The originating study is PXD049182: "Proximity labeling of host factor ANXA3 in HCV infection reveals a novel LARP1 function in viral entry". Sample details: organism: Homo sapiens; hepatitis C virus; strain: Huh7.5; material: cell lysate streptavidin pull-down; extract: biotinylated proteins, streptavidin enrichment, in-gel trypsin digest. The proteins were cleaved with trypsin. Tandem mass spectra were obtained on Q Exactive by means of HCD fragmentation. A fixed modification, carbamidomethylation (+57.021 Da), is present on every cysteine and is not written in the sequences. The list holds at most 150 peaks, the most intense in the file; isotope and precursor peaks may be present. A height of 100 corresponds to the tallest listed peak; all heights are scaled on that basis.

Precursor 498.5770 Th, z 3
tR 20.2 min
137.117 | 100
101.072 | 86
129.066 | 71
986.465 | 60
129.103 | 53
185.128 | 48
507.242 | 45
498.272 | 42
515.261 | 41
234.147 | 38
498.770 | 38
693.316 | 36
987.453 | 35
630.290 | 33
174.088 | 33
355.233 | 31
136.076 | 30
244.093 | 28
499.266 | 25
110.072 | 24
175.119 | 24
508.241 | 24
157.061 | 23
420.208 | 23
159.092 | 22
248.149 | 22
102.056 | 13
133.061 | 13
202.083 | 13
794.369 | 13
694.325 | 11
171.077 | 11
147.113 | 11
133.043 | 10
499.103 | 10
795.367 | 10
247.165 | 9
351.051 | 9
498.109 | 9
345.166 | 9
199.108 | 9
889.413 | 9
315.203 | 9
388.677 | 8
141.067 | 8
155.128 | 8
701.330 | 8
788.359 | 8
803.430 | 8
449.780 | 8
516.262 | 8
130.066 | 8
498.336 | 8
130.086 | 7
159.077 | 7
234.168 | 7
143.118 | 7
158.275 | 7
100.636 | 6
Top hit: GADQK(+8)PTSADCAVR(+10) - 99%
PTMs: a heavy SILAC label on K5 and a heavy SILAC label on R14; Chemical formula: C46[13C]12H98N14[15N]6O23S; Monoisotopic mass: 1492.7059 Da; Error: +2.2 ppm; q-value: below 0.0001; Source protein: SURP and G-patch domain-containing protein 2 (SUGP2, Q8IX01); Location: 646-659; Residues the ladder does not order: G1-A2, Q4-K5, A12-V13
Fragment ions:
185.128 → y1
355.233 → y3
515.261 → y4
630.290 → y5
701.330 → y6
788.359 → y7
889.413 → y8
986.465 → y9
129.066 → b2
244.093 → b3
345.166 → b7-NH3^2+
101.072 → a2
133.043 → imm C(cam)
516.262 → y4 M+1